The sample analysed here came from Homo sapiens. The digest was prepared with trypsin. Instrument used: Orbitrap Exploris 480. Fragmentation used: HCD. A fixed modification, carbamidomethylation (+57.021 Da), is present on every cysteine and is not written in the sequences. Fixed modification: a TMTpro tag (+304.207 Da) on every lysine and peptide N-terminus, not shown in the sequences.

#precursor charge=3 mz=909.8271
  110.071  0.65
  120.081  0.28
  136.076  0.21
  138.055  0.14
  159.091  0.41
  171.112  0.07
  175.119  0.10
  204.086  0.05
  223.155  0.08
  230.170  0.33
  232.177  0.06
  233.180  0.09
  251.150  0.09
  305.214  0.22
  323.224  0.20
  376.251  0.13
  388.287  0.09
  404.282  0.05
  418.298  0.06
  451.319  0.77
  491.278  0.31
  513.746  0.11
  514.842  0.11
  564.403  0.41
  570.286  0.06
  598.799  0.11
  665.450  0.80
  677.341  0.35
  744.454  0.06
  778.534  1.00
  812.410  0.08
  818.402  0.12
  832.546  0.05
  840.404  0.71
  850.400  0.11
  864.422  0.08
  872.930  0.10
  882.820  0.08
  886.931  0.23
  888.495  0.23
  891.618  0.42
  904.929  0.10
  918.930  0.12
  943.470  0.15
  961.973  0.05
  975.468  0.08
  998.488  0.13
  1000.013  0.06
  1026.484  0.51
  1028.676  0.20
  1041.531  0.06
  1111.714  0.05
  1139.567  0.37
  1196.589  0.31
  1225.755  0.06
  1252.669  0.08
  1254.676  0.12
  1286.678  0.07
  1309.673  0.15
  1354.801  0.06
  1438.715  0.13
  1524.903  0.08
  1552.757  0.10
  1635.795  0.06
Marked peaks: 451.319 [y1 +K] | 564.403 [y2 +L] | 665.450 [y3 +T] | 778.534 [y4 +L] | 891.618 [y5 +L] | 1028.676 [y6 +H] | 514.842 [y6++] | 376.251 [b1 +A] | 491.278 [b2 +D] | 677.341 [b4 +GE] | 840.404 [b5 +Y] | 1026.484 [b6 +W] | 1139.567 [b7 +L] | 1196.589 [b8 +G] | 1309.673 [b9 +L] | 1438.715 [b10 +Q[Deamidated]] | 1552.757 [b11 +N] | 918.930 [b13++ +M[Oxidation]H] | 975.468 [b14++ +L] | 1111.714 [y7-CH4SO] | 1225.755 [y8-CH4SO] | 1354.801 [y9-CH4SO] | 1524.903 [y11-CH4SO] | 1635.795 [b12-CH4SO] | 812.410 [a5] | 998.488 [a6] | 888.495 [precursor-CH4SO+++] | 171.112 [internal-LG] | 223.155 [internal-HL-CO] | 251.150 [internal-HL] | 110.071 [H immonium] | 136.076 [Y immonium] | 159.091 [W immonium] | 305.214 [whole tag]
Hits:
  ADGEYWLGLQ[Deamidated]NM[Oxidation]HLLTLK (confidence 0.75)
  ADGEYWLGLQN[Deamidated]M[Oxidation]HLLTLK (confidence 0.20)
The fragments leave the site open.
Taxon: Homo sapiens
Measured neutral mass: 2726.459 Da